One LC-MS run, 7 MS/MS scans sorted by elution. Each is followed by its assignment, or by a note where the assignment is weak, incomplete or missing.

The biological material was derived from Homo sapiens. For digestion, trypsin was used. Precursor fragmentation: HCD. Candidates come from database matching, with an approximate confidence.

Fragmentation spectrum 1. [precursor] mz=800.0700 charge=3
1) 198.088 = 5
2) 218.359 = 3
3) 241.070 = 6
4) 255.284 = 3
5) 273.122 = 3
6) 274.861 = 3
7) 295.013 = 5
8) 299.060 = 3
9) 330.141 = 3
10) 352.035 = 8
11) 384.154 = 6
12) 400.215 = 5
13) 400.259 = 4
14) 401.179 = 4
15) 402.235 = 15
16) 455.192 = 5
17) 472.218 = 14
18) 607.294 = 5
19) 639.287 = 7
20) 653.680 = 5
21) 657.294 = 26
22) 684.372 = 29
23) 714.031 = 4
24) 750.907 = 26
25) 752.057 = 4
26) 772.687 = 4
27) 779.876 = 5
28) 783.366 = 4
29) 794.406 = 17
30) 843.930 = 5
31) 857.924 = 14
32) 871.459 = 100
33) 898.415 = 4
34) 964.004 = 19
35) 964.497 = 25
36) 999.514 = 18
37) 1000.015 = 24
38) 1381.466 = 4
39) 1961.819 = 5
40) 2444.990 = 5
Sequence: GSAGQAGQPGSPGHQGLAGVPGQPGTK (prob. 0.90)
Explained intensity: 76% | Stretches of unproven order: G1-S2, A3-G4, G7-Q8, P9-G10, P12-A18, G19-V20, P21-Q23, P24-K27
Labelled peaks: b3-H2O (198.09), b4 (273.12), b5-NH3 (384.15), b5 (401.18), y4 (402.24), b6-NH3 (455.19), b6 (472.22), b8-H2O (639.29), b8 (657.29), y7 (684.37), y16^2 (750.91), y25^3 (752.06), b18^2 (779.88), y17^2 (794.41), b20^2 (857.92), y19^2 (871.46), b11 (898.42), y21^2 (964.00), y22^2 (999.51), y22^2 isotope (1000.02)

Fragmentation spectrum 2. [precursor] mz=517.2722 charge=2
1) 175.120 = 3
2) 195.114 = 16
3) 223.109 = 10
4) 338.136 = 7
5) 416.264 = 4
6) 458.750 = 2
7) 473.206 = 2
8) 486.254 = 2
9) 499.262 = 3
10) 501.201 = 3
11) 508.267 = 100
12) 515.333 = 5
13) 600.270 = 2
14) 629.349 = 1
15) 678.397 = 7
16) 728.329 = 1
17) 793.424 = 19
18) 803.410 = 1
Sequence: (+42.01)-TPDYVQIR (prob. 0.99)
Explained intensity: 86% | Stretches of unproven order: T1-P2, Q6-I7
Labelled peaks: y1 (175.12), b2-H2O (223.11), b3-H2O (338.14), y3 (416.26), b4-H2O (501.20), precursor-H2O^2 (508.27), y4 (515.33), b5-H2O (600.27), y5 (678.40), b6-H2O (728.33), y6 (793.42)

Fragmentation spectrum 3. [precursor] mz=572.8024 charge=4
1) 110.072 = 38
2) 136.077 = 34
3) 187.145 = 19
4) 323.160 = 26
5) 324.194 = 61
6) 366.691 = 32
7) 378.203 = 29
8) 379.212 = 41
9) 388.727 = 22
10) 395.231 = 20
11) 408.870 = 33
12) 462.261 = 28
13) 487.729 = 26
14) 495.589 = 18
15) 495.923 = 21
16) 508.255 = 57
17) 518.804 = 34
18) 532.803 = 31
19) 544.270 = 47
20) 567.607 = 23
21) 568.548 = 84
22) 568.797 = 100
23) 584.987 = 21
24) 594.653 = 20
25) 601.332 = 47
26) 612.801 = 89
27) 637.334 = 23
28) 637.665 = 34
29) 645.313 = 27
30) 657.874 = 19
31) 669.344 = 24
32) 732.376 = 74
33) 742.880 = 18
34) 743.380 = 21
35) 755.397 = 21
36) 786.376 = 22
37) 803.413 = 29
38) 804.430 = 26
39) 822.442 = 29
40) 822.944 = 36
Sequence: SFRDKGIFLHLSNQHEFGR (prob. 0.90)
Explained intensity: 63% | Stretches of unproven order: S1-I7, S12-Q14, F17-R19
Labelled peaks: imm H (110.07), y5^2 (323.16), y3 (379.21), y10^3 (408.87), y8^2 (487.73), y12^3 (495.59), y12^3 isotope (495.92), y4 (508.26), b9^2 (532.80), y9^2 (544.27), precursor-NH3^4 (568.55), precursor-NH3^4 isotope (568.80), b10^2 (601.33), y10^2 (612.80), b16^3 (637.33), b16^3 isotope (637.67), y5 (645.31), b11^2 (657.87), y11^2 (669.34), y12^2 (742.88), y12^2 isotope (743.38), b14^2 (822.44), b14^2 isotope (822.94)

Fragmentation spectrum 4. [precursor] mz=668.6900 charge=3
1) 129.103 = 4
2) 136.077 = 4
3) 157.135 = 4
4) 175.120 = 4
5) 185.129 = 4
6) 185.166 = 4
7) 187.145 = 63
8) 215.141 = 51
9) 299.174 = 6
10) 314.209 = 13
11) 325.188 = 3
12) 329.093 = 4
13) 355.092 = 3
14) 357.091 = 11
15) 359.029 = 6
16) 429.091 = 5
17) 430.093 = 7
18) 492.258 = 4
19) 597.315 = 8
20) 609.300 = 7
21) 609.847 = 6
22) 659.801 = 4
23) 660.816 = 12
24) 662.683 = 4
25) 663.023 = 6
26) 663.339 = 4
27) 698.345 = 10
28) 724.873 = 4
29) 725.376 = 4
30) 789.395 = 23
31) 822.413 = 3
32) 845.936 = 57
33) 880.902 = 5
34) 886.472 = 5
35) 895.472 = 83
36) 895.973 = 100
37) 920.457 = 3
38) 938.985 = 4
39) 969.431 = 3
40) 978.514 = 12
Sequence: TLVIEDDVRFEHQFKK (prob. 0.90)
Explained intensity: 75% | Stretches of unproven order: T1-L2, V8-K16
Labelled peaks: y1-H2O (129.10), a2 (187.15), b2 (215.14), b3 (314.21), y14^3 (597.32), y9^2 (609.85), precursor-NH3^3 (663.02), y11^2 (724.87), y11^2 isotope (725.38), y12^2 (789.40), y13^2 (845.94), y14-H2O^2 (886.47), y14^2 (895.47), y14^2 isotope (895.97)

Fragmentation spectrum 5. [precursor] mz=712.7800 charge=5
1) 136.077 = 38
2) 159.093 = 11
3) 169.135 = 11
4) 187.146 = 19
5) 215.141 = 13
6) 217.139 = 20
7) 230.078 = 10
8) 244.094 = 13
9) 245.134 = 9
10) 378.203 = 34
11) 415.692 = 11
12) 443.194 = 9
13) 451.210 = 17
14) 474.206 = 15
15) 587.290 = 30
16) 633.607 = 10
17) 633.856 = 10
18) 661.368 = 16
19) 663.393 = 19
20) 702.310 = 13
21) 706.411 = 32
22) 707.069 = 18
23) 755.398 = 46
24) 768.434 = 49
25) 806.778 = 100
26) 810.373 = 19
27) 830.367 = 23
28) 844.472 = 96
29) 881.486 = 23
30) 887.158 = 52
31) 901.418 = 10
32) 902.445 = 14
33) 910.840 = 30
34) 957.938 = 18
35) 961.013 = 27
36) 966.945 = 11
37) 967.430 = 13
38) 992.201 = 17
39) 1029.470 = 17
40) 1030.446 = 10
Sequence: LMDNIDQAQLDWELIYIGRKRMQVKEPEK (prob. 0.90)
Explained intensity: 59% | Stretches of unproven order: L1-M2, D3-N4, D6-Q7, L14-K29
Labelled peaks: imm Y (136.08), imm W (159.09), a2 (217.14), internal DN (230.08), internal DQ (244.09), b2 (245.13), internal DQAQ (443.19), b4 (474.21), b5 (587.29), y16^3 (663.39), y17^3 (706.41), y18^3 (768.43), y19^3 (806.78), y20^3 (844.47), y21^3 (887.16), b8 (901.42), y22^3 (910.84), b9 (1029.47)

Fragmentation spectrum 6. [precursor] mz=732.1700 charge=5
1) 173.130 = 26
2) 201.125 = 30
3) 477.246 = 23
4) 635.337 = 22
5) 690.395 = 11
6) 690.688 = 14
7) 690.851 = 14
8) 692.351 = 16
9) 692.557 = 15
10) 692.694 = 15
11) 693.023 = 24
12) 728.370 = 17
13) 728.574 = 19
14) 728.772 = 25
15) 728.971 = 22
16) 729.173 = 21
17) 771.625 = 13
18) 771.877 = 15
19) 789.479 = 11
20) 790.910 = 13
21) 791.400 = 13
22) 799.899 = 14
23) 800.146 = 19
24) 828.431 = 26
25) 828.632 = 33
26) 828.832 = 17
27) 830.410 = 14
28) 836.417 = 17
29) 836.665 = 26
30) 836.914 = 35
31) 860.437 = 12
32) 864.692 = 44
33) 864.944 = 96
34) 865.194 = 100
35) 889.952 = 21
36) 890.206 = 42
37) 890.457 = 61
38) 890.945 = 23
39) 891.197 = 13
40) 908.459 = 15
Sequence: VTLFLHN(+0.98)NEVFHEPHIADSWPQLQDHFSAVK (prob. 0.25); else VTLFLHNN(+0.98)EVFHEPHIADSWPQLQDHFSAVK (prob. 0.25); else VTLFLHNNEVFHEPHIADSWPQLQDHFSAVK selected as M+1 (prob. 0.05)
Labelled peaks under the best match: a2 (173.13), b2 (201.13), internal EPHI (477.25), y11^2 (635.34), y18^3 (692.69), y18^3 isotope (693.02), y12^2 (728.37), precursor-H2O^5 (728.57), precursor-NH3^5 (728.77), precursor-NH3^5 isotope (728.97), precursor-NH3^5 2nd isotope (729.17), y13^2 (771.88), b13^2 (791.40), y21^3 (830.41), b15^2 (908.46)

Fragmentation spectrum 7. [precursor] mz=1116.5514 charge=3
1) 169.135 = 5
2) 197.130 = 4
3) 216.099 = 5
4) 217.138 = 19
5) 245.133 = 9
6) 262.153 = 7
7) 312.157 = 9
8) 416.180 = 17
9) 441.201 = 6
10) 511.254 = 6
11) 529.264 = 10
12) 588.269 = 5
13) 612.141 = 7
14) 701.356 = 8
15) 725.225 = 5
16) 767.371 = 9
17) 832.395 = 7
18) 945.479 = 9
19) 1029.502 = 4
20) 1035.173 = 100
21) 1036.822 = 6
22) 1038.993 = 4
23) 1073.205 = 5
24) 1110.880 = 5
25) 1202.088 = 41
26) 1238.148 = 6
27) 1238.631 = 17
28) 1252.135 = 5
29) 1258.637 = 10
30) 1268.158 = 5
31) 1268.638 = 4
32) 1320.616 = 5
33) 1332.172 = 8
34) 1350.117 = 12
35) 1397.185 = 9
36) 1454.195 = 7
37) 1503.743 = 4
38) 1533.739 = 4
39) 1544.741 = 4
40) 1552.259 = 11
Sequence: MLPVDEFLPVMYNKHPVAEYKEYYESR (prob. 0.90)
Explained intensity: 67% | Stretches of unproven order: M1-L2, D5-E6, P9-H15, P16-E25, S26-R27
Labelled peaks: a2 (217.14), b2 (245.13), y2 (262.15), internal PVD (312.16), internal PVDE (441.20), internal PVDEF (588.27), internal PVDEFL (701.36), y12^2 (767.37), b7 (832.40), b8 (945.48), y16-H2O^2 (1029.50), y25^3 (1035.17), precursor-NH3^3 (1110.88), y19^2 (1202.09), y20^2 (1258.64), y21^2 (1332.17), y23^2 (1454.20), y24^2 (1503.74), y12 (1533.74), y25^2 (1552.26)